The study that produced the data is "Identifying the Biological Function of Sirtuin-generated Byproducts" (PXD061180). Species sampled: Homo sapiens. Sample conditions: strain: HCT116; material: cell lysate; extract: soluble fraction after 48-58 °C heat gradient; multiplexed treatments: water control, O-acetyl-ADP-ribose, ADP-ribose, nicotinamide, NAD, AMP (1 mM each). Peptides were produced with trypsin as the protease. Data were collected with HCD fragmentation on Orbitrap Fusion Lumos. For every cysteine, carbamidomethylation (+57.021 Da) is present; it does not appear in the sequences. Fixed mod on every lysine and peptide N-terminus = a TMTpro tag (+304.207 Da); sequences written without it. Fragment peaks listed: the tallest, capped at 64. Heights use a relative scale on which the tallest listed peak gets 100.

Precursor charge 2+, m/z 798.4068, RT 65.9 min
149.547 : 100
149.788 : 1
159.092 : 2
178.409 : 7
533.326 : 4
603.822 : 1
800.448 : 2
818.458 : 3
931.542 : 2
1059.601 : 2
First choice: IDPSTLQM[Oxidation]WAN
Posterior probability: 0.90
PTMs: oxidation on M8; Formula: C64[13C]7H111N15[15N]2O22S; Calculated mass: 1594.7986 Da; Mass error: +0.3 ppm; Intensity explained: 11%; Source protein: UDP-N-acetylglucosamine--peptide N-acetylglucosaminyltransferase 110 kDa subunit (OGT, O15294); Location: 853-863; Observed mass: 1594.799 Da; Cleavage: one end was not made by the enzyme; Order not fixed by the main ion series: I1-D2, P3-T5, M8-N11
Interpreted peaks:
- b2, 533.326
- b5, 818.458
- b6, 931.542
- b7, 1059.601
- b5-H2O, 800.448
- immonium W, 159.092